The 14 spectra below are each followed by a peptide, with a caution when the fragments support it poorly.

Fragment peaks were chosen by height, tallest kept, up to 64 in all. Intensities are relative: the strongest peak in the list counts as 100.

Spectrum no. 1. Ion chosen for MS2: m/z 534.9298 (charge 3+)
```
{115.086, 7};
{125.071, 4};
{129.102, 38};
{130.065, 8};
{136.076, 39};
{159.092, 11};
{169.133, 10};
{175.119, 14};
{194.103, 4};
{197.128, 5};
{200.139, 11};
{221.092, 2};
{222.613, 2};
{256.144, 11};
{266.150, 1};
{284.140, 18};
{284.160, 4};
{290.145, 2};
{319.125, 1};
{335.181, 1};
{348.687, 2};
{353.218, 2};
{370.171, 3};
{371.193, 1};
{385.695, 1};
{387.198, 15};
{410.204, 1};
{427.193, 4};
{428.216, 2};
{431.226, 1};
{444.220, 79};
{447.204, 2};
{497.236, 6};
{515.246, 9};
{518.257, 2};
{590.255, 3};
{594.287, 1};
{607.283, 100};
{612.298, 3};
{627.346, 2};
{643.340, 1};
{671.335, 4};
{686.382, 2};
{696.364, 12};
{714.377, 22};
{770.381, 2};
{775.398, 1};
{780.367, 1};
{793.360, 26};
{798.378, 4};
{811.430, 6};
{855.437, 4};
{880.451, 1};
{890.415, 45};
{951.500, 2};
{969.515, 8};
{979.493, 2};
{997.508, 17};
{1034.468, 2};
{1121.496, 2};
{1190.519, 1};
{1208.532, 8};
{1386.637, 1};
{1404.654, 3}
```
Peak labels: no ion series assigned
Peptide call: no reliable match

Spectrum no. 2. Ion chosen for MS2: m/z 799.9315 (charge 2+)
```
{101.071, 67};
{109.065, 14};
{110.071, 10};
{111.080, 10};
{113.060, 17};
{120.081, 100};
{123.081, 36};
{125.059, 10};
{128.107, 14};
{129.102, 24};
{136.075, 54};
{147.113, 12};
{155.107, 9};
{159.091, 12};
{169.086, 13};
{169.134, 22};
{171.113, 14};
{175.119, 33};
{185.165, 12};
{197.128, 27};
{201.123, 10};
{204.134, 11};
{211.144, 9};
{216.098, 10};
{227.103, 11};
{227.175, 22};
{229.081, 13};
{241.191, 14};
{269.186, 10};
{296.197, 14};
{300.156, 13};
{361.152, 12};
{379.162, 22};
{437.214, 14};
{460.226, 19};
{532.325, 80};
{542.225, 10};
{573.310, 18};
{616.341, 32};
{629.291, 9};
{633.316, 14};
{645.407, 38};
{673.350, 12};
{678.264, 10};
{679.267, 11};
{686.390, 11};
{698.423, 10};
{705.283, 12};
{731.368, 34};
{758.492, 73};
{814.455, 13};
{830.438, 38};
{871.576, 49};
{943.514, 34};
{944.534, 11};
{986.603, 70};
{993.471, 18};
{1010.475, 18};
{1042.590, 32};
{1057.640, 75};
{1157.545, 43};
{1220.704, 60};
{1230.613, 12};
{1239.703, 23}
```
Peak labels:
- 120.081: imm F
- 532.325: y4
- 1057.640: y9
- 758.492: y6
- 986.603: y8
- 101.071: imm Q
- 1220.704: y10
- 136.075: imm Y
- 871.576: y7
- 645.407: y5
- 175.119: y1
- 227.175: internal IL
- 379.162: b3
- 300.156: internal ADI
- 361.152: b3-18
- 216.098: internal SQ
- 542.225: b4
- 211.144: internal LP
Peptide call: YSQYADILLPLFR (confidence 99%)

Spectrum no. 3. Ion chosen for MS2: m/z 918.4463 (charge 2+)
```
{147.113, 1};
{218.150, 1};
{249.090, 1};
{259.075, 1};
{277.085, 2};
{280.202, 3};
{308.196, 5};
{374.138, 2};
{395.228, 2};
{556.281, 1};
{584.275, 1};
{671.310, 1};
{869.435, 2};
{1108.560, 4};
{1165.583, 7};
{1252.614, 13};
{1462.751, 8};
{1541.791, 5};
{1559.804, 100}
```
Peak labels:
- 1559.804: y17
- 1252.614: y14
- 1462.751: y16
- 1165.583: y13
- 308.196: internal PPI
- 1541.791: y17-18
- 1108.560: y12
- 277.085: b2
- 395.228: internal PPIS
- 374.138: b3
- 869.435: y9
- 556.281: a5
- 584.275: b5
- 218.150: y2
- 249.090: a2
- 259.075: b2-18
- 147.113: y1
- 671.310: b6
Peptide call: M[Oxidation]EPPISGPAASFGTSATAK (confidence 90%)

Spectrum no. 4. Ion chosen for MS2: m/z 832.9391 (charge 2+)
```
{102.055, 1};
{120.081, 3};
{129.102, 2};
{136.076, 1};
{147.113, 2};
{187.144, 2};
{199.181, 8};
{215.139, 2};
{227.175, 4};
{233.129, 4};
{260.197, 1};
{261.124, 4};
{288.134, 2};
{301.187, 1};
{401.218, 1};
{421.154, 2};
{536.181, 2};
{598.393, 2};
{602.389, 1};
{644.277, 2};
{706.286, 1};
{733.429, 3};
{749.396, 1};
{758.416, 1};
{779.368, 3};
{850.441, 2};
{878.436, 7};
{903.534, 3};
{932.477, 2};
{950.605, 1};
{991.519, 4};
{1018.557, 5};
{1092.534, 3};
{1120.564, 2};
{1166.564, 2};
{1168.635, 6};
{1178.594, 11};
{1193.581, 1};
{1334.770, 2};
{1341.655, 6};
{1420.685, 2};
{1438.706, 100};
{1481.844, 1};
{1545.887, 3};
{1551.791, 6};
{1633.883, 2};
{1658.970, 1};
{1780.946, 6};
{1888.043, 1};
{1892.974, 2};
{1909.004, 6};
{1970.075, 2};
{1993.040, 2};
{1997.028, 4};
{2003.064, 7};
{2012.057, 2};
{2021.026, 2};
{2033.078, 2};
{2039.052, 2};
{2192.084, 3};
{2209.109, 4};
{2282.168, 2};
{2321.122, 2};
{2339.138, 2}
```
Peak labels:
- 1438.706: y12
- 1178.594: y10
- 199.181: a2
- 1341.655: y11
- 1551.791: y13
- 1018.557: y9
- 227.175: b2
- 261.124: internal PY
- 233.129: internal PY-28
- 733.429: y6
- 903.534: y8
- 1420.685: y12-18
- 536.181: internal PYC[Carbamidomethyl]D
- 147.113: y1
- 421.154: internal PYC[Carbamidomethyl]
- 129.102: y1-18
- 706.286: internal PYC[Carbamidomethyl]DGI
- 260.197: y2
- 136.076: imm Y
- 602.389: y5
Peptide call: ILPYC[Carbamidomethyl]DGIMTQLLK (confidence 99%)

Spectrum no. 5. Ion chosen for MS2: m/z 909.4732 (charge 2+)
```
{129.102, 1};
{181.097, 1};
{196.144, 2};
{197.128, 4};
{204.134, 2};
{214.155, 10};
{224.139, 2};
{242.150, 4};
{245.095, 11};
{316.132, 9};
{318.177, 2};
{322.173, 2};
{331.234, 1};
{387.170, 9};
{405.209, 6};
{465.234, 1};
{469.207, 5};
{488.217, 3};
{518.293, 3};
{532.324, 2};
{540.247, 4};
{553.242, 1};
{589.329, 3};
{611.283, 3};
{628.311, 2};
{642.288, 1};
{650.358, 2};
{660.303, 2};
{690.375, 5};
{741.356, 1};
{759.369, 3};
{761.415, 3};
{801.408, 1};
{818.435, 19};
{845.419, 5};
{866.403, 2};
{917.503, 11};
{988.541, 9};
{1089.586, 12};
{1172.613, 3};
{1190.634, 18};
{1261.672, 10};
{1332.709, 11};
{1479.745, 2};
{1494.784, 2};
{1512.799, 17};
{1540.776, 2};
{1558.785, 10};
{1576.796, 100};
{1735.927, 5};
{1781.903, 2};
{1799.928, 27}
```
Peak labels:
- 1576.796: y17
- 818.435: y9
- 1190.634: y13
- 1512.799: y17-64
- 1089.586: y12
- 1332.709: y15
- 917.503: y10
- 245.095: internal PM[Oxidation]
- 214.155: a2
- 1261.672: y14
- 1558.785: y17-18
- 387.170: internal PM[Oxidation]AA
- 988.541: y11
- 316.132: internal PM[Oxidation]A
- 405.209: y4
- 469.207: b4-17
- 690.375: y7
- 242.150: b2
- 540.247: b5-17
- 518.293: y5
- 589.329: y6
- 488.217: internal PM[Oxidation]AAT
- 611.283: b6-17
- 761.415: y8
- 204.134: y2
- 1479.745: y16
- 318.177: y3
- 224.139: b2-18
- 628.311: b6
- 322.173: b3-17
- 129.102: y1-18
- 801.408: y9-17
Peptide call: QIPM[Oxidation]AATTAVGATALSNGK (confidence 99%)

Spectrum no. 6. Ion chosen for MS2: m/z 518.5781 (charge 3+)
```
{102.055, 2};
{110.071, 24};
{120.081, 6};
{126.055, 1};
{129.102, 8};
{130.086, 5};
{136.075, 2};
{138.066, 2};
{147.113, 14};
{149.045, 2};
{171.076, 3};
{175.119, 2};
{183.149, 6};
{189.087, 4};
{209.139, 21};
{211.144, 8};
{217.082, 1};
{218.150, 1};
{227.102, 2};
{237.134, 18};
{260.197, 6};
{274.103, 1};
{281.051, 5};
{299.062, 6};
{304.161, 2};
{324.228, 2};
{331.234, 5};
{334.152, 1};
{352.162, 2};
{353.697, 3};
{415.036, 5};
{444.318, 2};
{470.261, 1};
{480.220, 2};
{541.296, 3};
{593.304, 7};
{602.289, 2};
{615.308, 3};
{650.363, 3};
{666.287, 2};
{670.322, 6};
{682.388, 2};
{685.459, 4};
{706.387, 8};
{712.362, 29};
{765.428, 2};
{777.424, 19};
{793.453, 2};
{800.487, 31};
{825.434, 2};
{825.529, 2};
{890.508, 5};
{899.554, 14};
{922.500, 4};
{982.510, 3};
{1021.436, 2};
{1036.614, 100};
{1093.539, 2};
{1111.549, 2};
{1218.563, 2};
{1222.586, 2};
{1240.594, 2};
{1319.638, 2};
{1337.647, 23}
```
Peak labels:
- 110.071: imm H
- 1337.647: y12
- 147.113: y1
- 129.102: y1-18
- 130.086: y1-17
- 189.087: a2
- 982.510: y9
- 1093.539: y10-18
- 1111.549: y10
- 1319.638: y12-18
- 1240.594: y11
- 1222.586: y11-18
- 102.055: a1
- 682.388: y6
- 217.082: b2
- 218.150: y2
Peptide call: ESPEEGGWHDLVAK (confidence 98%)

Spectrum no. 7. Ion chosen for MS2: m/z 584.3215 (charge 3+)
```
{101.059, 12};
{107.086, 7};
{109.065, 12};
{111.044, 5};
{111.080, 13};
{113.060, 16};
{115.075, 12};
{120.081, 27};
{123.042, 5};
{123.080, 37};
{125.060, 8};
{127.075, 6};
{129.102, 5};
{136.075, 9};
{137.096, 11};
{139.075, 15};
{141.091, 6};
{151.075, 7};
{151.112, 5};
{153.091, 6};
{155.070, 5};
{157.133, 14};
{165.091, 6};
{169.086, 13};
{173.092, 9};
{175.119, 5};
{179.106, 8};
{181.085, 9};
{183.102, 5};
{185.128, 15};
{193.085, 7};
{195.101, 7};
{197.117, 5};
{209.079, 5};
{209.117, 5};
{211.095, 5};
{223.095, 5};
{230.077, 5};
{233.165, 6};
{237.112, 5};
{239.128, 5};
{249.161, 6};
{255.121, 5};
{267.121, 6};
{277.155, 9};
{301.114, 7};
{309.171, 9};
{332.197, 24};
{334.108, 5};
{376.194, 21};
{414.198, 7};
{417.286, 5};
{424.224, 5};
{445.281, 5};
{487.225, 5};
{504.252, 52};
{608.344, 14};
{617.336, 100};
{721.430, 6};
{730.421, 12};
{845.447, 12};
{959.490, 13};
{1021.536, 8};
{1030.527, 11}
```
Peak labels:
- 617.336: y5
- 504.252: y4
- 120.081: imm F
- 332.197: b3
- 376.194: y3
- 185.128: b2
- 157.133: a2
- 608.344: b5
- 959.490: y8
- 845.447: y7
- 730.421: y6
- 1030.527: y9
- 136.075: imm Y
- 309.171: y5^2+
- 277.155: internal LY
- 1021.536: b9
- 414.198: internal LAND
- 301.114: internal AND
- 249.161: internal LY-28
- 721.430: b6
- 230.077: internal ND
- 417.286: a4
- 445.281: b4
- 175.119: y1
- 487.225: y4-17
- 424.224: internal FLY
Peptide call: LAFLYLANDILQNSR (confidence 99%)

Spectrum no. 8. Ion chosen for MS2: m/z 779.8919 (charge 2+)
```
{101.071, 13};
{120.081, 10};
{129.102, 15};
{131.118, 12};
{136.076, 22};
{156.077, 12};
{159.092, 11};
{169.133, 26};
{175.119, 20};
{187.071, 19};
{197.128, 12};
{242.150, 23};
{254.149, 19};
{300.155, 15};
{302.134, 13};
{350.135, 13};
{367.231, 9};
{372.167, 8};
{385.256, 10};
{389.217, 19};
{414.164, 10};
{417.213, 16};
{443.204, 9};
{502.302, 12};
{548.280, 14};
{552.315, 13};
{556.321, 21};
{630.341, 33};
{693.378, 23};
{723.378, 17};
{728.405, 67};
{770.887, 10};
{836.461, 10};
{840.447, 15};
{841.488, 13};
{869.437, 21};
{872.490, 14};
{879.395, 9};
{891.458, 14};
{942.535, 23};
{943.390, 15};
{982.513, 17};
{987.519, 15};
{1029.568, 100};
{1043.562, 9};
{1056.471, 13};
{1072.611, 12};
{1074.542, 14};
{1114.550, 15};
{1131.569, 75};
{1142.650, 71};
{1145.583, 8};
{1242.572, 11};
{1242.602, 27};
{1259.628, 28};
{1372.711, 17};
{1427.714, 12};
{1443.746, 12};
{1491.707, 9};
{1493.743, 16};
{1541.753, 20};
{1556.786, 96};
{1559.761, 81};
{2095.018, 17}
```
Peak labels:
- 1131.569: y10
- 1259.628: y11
- 1242.602: y11-17
- 693.378: y6
- 556.321: y5
- 175.119: y1
- 187.071: b2
- 1372.711: y12
- 840.447: y7
- 300.155: b3
- 1114.550: y10-17
- 987.519: y8
- 1074.542: y9
- 101.071: imm Q
- 1443.746: y13
- 385.256: y3
- 120.081: imm F
- 770.887: precursor-18^2+
Peptide call: DALQGSFFHGNPLR (confidence 99%)

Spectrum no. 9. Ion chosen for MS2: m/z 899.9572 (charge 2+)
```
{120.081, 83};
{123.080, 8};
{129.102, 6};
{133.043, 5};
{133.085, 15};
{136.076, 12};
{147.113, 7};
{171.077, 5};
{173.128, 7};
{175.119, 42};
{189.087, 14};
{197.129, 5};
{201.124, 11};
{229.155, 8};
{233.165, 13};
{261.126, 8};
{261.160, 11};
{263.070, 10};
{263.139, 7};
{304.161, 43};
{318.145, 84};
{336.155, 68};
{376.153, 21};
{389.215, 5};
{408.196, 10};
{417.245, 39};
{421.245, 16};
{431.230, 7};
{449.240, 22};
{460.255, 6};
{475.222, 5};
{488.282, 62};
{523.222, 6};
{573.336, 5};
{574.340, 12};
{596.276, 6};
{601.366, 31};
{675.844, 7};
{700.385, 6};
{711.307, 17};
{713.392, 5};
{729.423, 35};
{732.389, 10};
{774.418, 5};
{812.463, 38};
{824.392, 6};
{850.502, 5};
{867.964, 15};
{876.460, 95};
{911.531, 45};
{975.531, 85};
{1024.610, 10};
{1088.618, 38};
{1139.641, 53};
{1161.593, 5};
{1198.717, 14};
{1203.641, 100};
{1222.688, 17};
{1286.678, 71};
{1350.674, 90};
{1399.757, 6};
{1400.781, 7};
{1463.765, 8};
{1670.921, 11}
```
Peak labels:
- 1203.641: y10
- 876.460: y7
- 1350.674: y11
- 975.531: y8
- 318.145: b3-18
- 120.081: imm F
- 1286.678: y11-64
- 336.155: b3
- 488.282: y4
- 1139.641: y10-64
- 911.531: y8-64
- 304.161: y2
- 175.119: y1
- 417.245: y3
- 812.463: y7-64
- 1088.618: y9
- 729.423: y6
- 601.366: y5
- 449.240: b4
- 376.153: internal IM[Oxidation]D
- 711.307: b6
- 421.245: a4
- 867.964: precursor-64^2+
- 189.087: b2
- 233.165: internal FI-28
- 261.160: internal FI
- 732.389: y12^2+
- 408.196: internal FIM[Oxidation]
- 263.070: internal M[Oxidation]D
- 1024.610: y9-64
- 1463.765: y12
- 261.126: internal IM[Oxidation]
- 675.844: y11^2+
- 431.230: b4-18
- 596.276: b5
- 824.392: b7
- 523.222: internal FIM[Oxidation]D
- 1399.757: y12-64
- 700.385: y12-64^2+
- 171.077: b2-18
- 475.222: internal M[Oxidation]DLV
Peptide call: TSFIM[Oxidation]DLVM[Oxidation]QLAIER (confidence 99%)

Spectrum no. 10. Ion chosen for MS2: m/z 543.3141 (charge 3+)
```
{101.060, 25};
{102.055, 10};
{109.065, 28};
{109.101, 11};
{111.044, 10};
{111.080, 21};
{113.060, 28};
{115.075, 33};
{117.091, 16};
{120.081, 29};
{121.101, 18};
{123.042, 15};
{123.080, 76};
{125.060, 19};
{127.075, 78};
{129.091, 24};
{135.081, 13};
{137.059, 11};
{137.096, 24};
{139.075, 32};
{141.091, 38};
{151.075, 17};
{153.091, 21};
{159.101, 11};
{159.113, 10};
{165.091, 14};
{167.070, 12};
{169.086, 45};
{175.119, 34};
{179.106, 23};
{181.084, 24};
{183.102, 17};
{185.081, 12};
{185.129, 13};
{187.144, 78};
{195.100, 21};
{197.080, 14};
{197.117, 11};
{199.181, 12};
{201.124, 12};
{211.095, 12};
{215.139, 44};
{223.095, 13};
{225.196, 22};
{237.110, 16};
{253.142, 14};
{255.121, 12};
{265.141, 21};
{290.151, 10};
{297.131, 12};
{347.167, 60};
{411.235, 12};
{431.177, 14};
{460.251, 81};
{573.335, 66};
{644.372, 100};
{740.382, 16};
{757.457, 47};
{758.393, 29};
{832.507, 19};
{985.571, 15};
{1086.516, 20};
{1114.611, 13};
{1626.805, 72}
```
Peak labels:
- 644.372: y6
- 460.251: y4
- 187.144: a2
- 573.335: y5
- 347.167: y3
- 757.457: y7
- 215.139: b2
- 175.119: y1
- 758.393: b7
- 740.382: b7-18
- 985.571: y9
- 431.177: internal SVED
- 1114.611: y10
- 102.055: imm E
Peptide call: TILSVEDILALIGDR (confidence 99%)

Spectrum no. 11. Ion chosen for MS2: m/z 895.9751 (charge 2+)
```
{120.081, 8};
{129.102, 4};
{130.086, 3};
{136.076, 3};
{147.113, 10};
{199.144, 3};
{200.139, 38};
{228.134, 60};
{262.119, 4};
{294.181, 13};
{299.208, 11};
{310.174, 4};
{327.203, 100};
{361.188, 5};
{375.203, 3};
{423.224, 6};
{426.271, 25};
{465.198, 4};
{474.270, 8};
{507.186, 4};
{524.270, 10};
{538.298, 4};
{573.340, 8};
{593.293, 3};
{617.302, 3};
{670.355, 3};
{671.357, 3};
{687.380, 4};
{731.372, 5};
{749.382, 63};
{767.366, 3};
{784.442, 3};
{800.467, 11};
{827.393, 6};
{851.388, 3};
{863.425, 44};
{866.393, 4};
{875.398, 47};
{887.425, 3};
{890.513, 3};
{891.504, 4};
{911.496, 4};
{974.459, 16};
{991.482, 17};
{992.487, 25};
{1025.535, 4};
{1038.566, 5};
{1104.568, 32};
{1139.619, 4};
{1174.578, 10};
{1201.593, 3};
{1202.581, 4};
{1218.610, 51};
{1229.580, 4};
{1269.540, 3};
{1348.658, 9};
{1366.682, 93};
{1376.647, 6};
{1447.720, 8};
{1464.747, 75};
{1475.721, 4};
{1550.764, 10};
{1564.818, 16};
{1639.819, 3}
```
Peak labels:
- 327.203: b3
- 1464.747: y12
- 749.382: y6
- 228.134: b2
- 1218.610: y10
- 863.425: y7
- 200.139: a2
- 1104.568: y9
- 426.271: b4
- 991.482: y8
- 974.459: y8-17
- 294.181: y2
- 800.467: b7
- 299.208: a3
- 524.270: y4
- 147.113: y1
- 1348.658: y11-17
- 120.081: imm F
- 573.340: b5
- 1447.720: y12-17
- 474.270: internal VFNL
- 423.224: y3
- 361.188: internal VFN
- 731.372: y6-18
- 262.119: internal FN
- 129.102: y1-18
- 1025.535: b9-17
- 310.174: b3-17
- 911.496: b8-17
- 1139.619: b10
- 687.380: b6
- 199.144: internal VV
- 375.203: internal FNL
- 130.086: y1-17
- 1201.593: y10-17
- 670.355: b6-17
Peptide call: NLVVFNLQNPQTEFK (confidence 99%)

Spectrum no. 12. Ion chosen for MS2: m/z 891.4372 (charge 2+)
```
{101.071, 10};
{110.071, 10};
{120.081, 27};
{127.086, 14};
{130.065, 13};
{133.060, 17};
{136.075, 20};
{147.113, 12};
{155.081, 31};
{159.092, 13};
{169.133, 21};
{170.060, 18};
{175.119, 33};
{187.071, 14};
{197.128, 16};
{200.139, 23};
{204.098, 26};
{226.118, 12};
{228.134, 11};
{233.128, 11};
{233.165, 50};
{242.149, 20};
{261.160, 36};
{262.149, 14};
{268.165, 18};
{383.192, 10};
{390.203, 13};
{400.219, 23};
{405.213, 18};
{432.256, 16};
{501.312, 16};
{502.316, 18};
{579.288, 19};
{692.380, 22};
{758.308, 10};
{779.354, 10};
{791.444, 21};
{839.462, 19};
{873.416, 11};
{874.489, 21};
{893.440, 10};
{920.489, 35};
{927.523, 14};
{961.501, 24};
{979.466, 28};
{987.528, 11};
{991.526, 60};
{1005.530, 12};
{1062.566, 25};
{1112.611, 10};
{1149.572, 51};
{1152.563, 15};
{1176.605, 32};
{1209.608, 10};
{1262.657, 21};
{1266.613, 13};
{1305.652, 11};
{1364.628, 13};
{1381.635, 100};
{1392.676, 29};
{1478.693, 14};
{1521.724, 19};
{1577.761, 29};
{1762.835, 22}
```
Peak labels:
- 991.526: y9
- 233.165: a2
- 261.160: b2
- 920.489: y8
- 175.119: y1
- 1176.605: y11
- 1392.676: y13
- 120.081: imm F
- 1062.566: y10
- 692.380: y6
- 791.444: y7
- 1521.724: y14
- 579.288: y5
- 432.256: y4
- 927.523: y9-64
- 262.149: y2
- 390.203: b3
- 1305.652: y12
- 1112.611: y11-64
Peptide call: FLESENAAEVLM[Oxidation]GISR (confidence 99%)

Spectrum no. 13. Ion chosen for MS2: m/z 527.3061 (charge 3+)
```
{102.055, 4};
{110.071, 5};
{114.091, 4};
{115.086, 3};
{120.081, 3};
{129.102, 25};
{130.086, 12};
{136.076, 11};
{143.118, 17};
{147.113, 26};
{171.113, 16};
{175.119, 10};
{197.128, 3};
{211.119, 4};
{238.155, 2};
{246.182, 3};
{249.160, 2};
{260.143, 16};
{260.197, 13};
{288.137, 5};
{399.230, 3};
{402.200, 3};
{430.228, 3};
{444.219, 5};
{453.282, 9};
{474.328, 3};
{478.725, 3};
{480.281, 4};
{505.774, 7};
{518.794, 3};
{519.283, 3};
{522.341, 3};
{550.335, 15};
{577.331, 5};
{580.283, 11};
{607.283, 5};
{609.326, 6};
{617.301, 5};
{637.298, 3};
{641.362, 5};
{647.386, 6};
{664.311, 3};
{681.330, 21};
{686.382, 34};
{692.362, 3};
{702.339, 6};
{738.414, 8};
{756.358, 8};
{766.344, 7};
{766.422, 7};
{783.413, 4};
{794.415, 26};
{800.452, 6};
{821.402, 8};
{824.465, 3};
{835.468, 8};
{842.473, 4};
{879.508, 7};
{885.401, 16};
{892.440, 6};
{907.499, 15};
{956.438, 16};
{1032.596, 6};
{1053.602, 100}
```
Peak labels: no ion series assigned
Peptide call: not identified

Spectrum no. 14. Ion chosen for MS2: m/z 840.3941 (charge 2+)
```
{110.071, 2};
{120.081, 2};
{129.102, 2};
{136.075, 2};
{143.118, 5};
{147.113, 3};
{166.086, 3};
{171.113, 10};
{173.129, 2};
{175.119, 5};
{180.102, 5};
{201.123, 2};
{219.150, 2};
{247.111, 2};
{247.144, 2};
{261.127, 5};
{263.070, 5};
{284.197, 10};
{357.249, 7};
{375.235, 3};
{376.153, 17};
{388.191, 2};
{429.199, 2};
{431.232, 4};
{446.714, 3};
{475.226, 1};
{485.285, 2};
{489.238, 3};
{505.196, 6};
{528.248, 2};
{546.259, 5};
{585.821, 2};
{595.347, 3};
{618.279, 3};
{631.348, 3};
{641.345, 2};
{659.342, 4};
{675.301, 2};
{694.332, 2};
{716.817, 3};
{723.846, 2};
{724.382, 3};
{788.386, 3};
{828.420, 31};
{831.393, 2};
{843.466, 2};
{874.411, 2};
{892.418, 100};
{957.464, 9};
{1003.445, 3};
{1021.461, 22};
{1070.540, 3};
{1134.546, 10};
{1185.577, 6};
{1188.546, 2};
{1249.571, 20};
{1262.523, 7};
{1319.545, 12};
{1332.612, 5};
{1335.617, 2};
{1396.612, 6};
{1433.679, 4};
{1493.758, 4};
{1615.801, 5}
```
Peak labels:
- 892.418: b7
- 1021.461: b8
- 1249.571: b10
- 1134.546: b9
- 546.259: y6
- 175.119: y1
- 431.232: y5
- 659.342: y7
- 788.386: y8
- 1003.445: b8-18
- 528.248: y6-18
- 831.393: precursor-18^2+
- 641.345: y7-18
- 429.199: internal ELDA
Peptide call: M[Oxidation]M[Oxidation]QALREELDAAGGR (confidence 25%)

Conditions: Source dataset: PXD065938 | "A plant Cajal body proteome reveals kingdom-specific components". Source species: Nicotiana benthamiana. Formaldehyde-fixed leaves; FANS then FAPS of CoilinA-GFP particles, ultracentrifugation; or TurboID biotin labelling with streptavidin enrichment. SDS-PAGE in-gel digestion, C18 StageTips; nanoLC-MS/MS on Exploris 480 (top20 HCD) or Q Exactive HF (top7). Protein cleavage by trypsin. Multiply charged fragments may be listed at their singly charged m/z, since the data were charge-deconvoluted.